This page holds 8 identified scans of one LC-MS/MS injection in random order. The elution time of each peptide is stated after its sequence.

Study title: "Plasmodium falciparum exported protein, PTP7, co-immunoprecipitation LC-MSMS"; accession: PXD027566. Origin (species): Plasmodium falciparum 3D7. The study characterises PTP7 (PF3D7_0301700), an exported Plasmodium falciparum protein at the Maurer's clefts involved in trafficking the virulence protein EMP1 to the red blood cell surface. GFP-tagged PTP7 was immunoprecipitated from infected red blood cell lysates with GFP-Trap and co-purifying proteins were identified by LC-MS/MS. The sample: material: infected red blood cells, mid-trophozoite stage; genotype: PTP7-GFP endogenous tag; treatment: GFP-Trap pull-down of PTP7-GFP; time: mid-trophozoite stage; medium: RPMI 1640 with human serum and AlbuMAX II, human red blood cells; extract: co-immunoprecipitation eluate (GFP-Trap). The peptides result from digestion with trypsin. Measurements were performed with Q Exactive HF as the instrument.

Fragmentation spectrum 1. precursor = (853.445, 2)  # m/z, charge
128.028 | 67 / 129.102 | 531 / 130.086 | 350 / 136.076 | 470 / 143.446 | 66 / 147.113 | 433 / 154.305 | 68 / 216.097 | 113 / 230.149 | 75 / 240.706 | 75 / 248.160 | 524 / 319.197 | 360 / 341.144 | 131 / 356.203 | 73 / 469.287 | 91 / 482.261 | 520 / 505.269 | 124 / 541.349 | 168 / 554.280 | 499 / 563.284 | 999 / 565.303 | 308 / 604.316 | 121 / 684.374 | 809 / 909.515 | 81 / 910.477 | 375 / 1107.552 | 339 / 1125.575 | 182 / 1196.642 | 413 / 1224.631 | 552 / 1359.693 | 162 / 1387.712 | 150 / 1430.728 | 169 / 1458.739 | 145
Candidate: RQAITNPENTVYATK
P(correct): 0.99
Peak assignments: 147.113: y1 | 248.160: y2 | 319.197: y3 | 482.261: y4 | 356.203: b3 | 469.287: b4 | 684.374: b6 | 910.477: b8 | 1125.575: b10 | 563.284: b10++ | 1224.631: b11 | 1387.712: b12 | 1458.739: b13 | 129.102: y1-H2O | 130.086: y1-NH3 | 230.149: y2-H2O | 1107.552: b10-H2O | 554.280: b10-H2O++ | 1196.642: a11 | 1359.693: a12 | 1430.728: a13 | 216.097: int TN | 341.144: int NPE | 136.076: imm Y
RT (min): 24.9

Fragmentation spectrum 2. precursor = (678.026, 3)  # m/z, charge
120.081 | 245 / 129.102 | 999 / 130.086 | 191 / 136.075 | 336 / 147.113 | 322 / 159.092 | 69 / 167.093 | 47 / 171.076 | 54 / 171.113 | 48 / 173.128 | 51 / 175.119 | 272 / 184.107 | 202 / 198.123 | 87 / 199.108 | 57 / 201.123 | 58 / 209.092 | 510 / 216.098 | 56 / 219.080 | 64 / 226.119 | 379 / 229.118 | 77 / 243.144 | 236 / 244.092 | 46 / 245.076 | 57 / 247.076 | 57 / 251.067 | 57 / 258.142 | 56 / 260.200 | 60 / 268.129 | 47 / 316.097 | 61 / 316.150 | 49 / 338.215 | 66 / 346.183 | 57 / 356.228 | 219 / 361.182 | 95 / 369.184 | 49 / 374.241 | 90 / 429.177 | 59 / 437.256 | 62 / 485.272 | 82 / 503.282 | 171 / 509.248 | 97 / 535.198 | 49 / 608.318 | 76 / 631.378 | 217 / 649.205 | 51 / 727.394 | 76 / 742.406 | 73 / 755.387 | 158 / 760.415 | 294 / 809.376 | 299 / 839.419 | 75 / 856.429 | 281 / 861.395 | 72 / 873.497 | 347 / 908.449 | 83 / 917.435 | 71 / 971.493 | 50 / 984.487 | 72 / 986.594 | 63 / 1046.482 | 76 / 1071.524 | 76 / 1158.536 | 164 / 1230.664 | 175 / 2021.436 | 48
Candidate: NKIDMSLDELIEKENIK
P(correct): 0.99
Peak assignments: 147.113: y1 | 260.200: y2 | 374.241: y3 | 503.282: y4 | 631.378: y5 | 760.415: y6 | 873.497: y7 | 437.256: y7++ | 986.594: y8 | 1230.664: y10 | 243.144: b2 | 356.228: b3 | 917.435: b8 | 1046.482: b9 | 129.102: y1-H2O | 130.086: y1-NH3 | 485.272: y4-H2O | 742.406: y6-H2O | 226.119: b2-NH3 | 338.215: b3-H2O | 316.150: int SLD
RT (min): 40.5

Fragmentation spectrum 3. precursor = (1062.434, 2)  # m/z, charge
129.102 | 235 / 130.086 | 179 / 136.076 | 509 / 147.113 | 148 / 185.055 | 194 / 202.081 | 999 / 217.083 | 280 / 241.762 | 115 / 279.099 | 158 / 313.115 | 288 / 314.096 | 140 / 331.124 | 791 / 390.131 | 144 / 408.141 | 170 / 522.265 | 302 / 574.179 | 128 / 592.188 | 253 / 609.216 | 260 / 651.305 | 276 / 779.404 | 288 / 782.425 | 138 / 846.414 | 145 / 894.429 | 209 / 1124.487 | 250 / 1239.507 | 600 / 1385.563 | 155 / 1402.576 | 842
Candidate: NSEYDLYDDDDKEGGNFK
P(correct): 0.99
Peak assignments: 147.113: y1 | 522.265: y5 | 651.305: y6 | 779.404: y7 | 894.429: y8 | 1124.487: y10 | 1239.507: y11 | 1402.576: y12 | 202.081: b2 | 331.124: b3 | 609.216: b5 | 129.102: y1-H2O | 130.086: y1-NH3 | 1385.563: y12-NH3 | 185.055: b2-NH3 | 313.115: b3-H2O | 314.096: b3-NH3 | 592.188: b5-NH3 | 217.083: int SE | 279.099: int YD | 390.131: int EYD-H2O | 408.141: int EYD | 136.076: imm Y
RT (min): 31.4

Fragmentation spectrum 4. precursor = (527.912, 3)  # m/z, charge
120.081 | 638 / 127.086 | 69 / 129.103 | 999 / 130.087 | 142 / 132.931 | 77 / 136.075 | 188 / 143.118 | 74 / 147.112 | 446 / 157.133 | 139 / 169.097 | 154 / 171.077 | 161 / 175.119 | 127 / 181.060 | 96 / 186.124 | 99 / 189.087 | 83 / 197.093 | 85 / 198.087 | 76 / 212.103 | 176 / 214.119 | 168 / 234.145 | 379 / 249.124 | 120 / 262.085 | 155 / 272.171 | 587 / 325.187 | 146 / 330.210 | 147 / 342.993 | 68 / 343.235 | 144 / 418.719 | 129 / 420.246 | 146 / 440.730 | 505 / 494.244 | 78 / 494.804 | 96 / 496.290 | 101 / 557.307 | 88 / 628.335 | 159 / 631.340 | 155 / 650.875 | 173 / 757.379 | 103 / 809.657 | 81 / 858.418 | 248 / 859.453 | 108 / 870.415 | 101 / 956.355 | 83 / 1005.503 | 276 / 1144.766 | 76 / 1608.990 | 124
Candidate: VNM(ox)SEFTEAHSVSK
P(correct): 0.99
Peak assignments: 147.112: y1 | 234.145: y2 | 420.246: y4 | 557.307: y5 | 628.335: y6 | 757.379: y7 | 858.418: y8 | 1005.503: y9 | 214.119: b2 | 129.103: y1-H2O | 130.087: y1-NH3 | 494.244: y9-H2O++ | 197.093: b2-NH3 | 186.124: a2 | 120.081: imm F
RT (min): 28.8

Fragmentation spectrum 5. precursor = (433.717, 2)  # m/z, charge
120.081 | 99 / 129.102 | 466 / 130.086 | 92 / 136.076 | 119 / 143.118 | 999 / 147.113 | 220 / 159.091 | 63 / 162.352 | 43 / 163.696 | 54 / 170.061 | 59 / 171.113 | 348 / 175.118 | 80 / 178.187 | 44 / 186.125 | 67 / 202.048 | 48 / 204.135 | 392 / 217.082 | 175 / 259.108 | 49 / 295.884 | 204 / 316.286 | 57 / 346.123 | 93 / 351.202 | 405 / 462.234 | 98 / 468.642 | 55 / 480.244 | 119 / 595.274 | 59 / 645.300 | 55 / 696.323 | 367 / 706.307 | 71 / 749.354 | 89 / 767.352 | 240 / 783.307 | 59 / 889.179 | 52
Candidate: VATDEFGK
P(correct): 0.99
Peak assignments: 147.113: y1 | 204.135: y2 | 351.202: y3 | 480.244: y4 | 595.274: y5 | 696.323: y6 | 767.352: y7 | 171.113: b2 | 129.102: y1-H2O | 130.086: y1-NH3 | 186.125: y2-H2O | 462.234: y4-H2O | 749.354: y7-H2O | 143.118: a2 | 217.082: int TD | 346.123: int TDE | 120.081: imm F
RT (min): 22.9

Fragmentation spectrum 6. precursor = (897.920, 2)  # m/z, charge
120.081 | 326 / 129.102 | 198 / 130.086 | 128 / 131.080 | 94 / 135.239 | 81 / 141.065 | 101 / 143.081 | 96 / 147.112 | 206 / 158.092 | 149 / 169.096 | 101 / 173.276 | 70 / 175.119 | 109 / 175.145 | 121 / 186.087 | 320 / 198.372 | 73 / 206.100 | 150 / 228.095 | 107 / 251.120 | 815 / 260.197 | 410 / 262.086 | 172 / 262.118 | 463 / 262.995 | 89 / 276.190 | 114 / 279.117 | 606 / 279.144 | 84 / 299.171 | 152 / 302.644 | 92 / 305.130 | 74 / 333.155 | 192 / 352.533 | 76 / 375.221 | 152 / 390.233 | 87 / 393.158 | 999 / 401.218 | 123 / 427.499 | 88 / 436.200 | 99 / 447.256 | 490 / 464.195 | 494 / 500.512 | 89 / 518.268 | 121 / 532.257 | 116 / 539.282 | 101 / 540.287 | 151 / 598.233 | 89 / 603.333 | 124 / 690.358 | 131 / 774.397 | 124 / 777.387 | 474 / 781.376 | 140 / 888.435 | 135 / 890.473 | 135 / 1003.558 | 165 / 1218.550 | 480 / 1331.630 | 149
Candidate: MFNALSNENGNLDDLK
P(correct): 0.99
Peak assignments: 147.112: y1 | 260.197: y2 | 375.221: y3 | 603.333: y5 | 774.397: y7 | 888.435: y8 | 1218.550: y11 | 1331.630: y12 | 279.117: b2 | 393.158: b3 | 464.195: b4 | 129.102: y1-H2O | 130.086: y1-NH3 | 251.120: a2 | 436.200: a4 | 158.092: int NA-CO | 186.087: int NA | 262.118: int FN | 299.171: int NAL | 333.155: int FNA | 120.081: imm F
RT (min): 41.0

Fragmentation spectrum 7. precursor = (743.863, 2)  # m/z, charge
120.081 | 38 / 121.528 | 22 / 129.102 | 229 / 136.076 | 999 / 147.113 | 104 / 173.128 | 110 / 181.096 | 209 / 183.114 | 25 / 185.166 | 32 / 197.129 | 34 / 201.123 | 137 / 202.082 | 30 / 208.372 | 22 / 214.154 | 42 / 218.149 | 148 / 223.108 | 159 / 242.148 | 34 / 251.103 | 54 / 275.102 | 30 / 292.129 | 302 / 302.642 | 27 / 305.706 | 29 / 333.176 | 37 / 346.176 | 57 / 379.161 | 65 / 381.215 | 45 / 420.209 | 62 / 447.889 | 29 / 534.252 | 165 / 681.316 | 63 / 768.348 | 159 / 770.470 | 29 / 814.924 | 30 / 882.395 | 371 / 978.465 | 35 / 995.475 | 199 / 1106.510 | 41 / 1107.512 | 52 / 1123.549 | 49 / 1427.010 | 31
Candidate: LSYQINSFNSDAK
P(correct): 0.99
Peak assignments: 147.113: y1 | 218.149: y2 | 333.176: y3 | 420.209: y4 | 534.252: y5 | 681.316: y6 | 768.348: y7 | 882.395: y8 | 995.475: y9 | 1123.549: y10 | 201.123: b2 | 129.102: y1-H2O | 1106.510: y10-NH3 | 183.114: b2-H2O | 346.176: b3-H2O | 173.128: a2 | 202.082: int NS | 214.154: int QI-CO | 223.108: int SY-CO | 242.148: int QI | 251.103: int SY | 292.129: int YQ | 379.161: int SYQ | 120.081: imm F | 136.076: imm Y | 1107.512: y10-NH3 isotope
RT (min): 34.4

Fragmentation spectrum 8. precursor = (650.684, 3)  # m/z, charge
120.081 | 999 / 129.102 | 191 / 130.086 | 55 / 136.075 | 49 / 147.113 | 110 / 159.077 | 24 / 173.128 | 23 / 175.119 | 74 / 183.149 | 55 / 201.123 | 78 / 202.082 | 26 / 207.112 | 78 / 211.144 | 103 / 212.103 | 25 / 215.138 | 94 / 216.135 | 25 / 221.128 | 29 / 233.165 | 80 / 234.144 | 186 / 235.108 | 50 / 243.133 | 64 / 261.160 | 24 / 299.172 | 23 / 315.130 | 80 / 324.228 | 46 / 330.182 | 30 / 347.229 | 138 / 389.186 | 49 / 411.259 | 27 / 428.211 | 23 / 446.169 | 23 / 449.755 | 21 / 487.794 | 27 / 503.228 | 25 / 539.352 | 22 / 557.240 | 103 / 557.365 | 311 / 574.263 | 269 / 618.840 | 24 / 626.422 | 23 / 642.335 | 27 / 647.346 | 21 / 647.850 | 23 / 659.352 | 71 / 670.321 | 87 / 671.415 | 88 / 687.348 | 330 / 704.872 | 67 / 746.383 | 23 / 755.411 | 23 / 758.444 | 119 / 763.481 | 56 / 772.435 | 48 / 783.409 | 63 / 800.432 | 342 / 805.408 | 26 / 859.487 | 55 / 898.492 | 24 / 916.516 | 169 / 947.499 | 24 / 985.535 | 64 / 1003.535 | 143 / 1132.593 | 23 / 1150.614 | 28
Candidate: KMENAILFSGTSNPLLSK
P(correct): 0.99
Peak assignments: 147.113: y1 | 234.144: y2 | 347.229: y3 | 557.365: y5 | 758.444: y7 | 859.487: y8 | 916.516: y9 | 1003.535: y10 | 1150.614: y11 | 389.186: b3 | 503.228: b4 | 574.263: b5 | 687.348: b6 | 800.432: b7 | 947.499: b8 | 129.102: y1-H2O | 130.086: y1-NH3 | 216.135: y2-H2O | 539.352: y5-H2O | 898.492: y9-H2O | 449.755: y9-H2O++ | 985.535: y10-H2O | 1132.593: y11-H2O | 557.240: b5-NH3 | 670.321: b6-NH3 | 783.409: b7-NH3 | 659.352: a6 | 772.435: a7 | 159.077: int GT | 173.128: int LS-CO | 183.149: int PL-CO | 201.123: int LS | 202.082: int SN | 207.112: int FS-CO | 211.144: int PL | 212.103: int NP | 233.165: int LF-CO | 235.108: int FS | 261.160: int LF | 299.172: int NAI | 315.130: int ENA | 324.228: int PLL | 411.259: int PLLS | 428.211: int ENAI | 446.169: int MENA | 120.081: imm F
RT (min): 41.6